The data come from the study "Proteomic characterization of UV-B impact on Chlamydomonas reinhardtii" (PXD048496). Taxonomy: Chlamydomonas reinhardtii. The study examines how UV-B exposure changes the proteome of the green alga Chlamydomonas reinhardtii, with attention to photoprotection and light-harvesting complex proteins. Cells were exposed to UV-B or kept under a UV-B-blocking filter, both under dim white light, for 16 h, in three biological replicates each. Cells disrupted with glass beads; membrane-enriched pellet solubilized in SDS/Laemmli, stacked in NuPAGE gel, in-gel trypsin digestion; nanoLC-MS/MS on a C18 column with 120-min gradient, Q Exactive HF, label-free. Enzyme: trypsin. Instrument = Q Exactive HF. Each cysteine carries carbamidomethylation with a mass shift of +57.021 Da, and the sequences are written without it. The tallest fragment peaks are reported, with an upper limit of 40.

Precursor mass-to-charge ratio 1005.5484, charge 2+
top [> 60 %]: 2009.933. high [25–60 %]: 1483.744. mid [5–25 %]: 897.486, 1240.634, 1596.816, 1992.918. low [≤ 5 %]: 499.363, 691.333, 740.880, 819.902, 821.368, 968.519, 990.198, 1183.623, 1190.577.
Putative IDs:
1) KVSVIGWGSQAPAQAQNLR [90%]
Modifications: none; Mass error: +0.8 ppm; Share of listed intensity explained: 38%; Bonds covered: 6 of 18; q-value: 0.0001; Protein's organism: Chlamydomonas reinhardtii; Neutral mass: 2009.082 Da; Stretches of unproven order: K1-V4, G6-W7, S9-Q10, P12-R19
Assignments: y14 = 1483.744 | y12 = 1240.634 | y15 = 1596.816 | y8 = 897.486 | y11 = 1183.623 | y9 = 968.519